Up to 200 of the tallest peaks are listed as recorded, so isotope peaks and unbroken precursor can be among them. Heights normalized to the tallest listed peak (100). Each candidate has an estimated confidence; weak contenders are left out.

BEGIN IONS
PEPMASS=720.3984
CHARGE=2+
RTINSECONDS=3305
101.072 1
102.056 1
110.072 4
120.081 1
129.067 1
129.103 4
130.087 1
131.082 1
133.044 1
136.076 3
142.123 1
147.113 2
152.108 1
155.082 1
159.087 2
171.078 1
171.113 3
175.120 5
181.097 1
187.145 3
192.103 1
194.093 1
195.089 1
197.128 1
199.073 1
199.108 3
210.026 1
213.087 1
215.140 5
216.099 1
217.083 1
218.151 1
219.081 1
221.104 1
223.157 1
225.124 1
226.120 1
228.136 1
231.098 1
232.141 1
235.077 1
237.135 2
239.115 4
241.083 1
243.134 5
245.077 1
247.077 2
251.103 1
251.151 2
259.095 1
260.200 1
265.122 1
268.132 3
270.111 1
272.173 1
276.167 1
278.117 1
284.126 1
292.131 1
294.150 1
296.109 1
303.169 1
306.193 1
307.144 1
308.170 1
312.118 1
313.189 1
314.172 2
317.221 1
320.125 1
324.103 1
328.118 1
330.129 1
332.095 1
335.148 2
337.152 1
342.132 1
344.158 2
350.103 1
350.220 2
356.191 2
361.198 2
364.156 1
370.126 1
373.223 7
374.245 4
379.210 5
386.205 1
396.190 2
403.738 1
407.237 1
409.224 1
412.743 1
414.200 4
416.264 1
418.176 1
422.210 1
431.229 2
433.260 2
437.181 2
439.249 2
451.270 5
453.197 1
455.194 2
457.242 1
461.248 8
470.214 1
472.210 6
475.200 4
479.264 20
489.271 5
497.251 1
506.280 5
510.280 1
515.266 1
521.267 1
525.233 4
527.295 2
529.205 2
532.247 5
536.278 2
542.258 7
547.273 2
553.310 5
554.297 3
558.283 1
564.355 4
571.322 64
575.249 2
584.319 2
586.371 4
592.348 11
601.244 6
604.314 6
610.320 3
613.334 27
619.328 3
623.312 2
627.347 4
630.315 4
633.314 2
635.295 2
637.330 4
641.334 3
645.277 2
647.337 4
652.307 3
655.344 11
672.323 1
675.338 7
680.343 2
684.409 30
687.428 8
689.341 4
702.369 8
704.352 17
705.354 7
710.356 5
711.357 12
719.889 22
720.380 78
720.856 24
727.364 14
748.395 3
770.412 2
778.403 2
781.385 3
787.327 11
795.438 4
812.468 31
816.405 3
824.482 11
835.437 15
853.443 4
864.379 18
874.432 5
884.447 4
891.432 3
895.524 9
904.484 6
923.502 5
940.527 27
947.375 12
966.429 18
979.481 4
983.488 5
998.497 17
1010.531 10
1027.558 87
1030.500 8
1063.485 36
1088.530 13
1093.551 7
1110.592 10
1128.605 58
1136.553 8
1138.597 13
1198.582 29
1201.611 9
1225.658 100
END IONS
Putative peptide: LTPTSQQLPTPTR
Reliability: 99%
Modified residues: none | Molecular formula: C62H106N18O21 | Error: +3.0 ppm | Share of listed intensity explained: 41% | Backbone bonds with an ion: 10 of 12 | Neutral mass: 1438.782 Da | Order taken from the database: L1-T2, P9-T10
Peaks accounted for: [(101.072, "imm Q"), (171.113, "internal-TP-CO"), (175.120, "y1"), (181.097, "internal-TP-H2O"), (187.145, "a2"), (197.128, "b2-H2O"), (199.108, "internal-TP"), (215.140, "b2"), (216.099, "internal-SQ"), (276.167, "y2"), (344.158, "internal-SQQ"), (356.191, "y3-NH3"), (373.223, "y3"), (414.200, "internal-PTSQ"), (457.242, "y4-NH3"), (542.258, "internal-PTSQQ"), (553.310, "y5-H2O"), (554.297, "y5-NH3"), (571.322, "y5"), (610.320, "b6-H2O"), (613.334, "y11++"), (655.344, "y12-NH3++"), (684.409, "y6"), (795.438, "y7-NH3"), (812.468, "y7"), (923.502, "y8-NH3"), (940.527, "y8"), (1010.531, "y9-NH3"), (1027.558, "y9"), (1110.592, "y10-H2O"), (1128.605, "y10"), (1225.658, "y11")]

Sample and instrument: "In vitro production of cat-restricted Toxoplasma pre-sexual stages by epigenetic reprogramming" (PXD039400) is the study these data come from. Organisms in this study: Homo sapiens and Toxoplasma gondii RH. Sample details: strain: RH AP2XII-1 mAID / AP2XI-2 mAID; material: infected human foreskin fibroblast cells; genotype: AP2XII-1 and AP2XI-2 conditional double knockdown (auxin-inducible degron); treatment: indole-3-acetic acid (AP2 depletion); time: 48 h; medium: DMEM with 10% fetal bovine serum. Protein digestion was performed with trypsin. Instrument for these spectra: Q Exactive HF.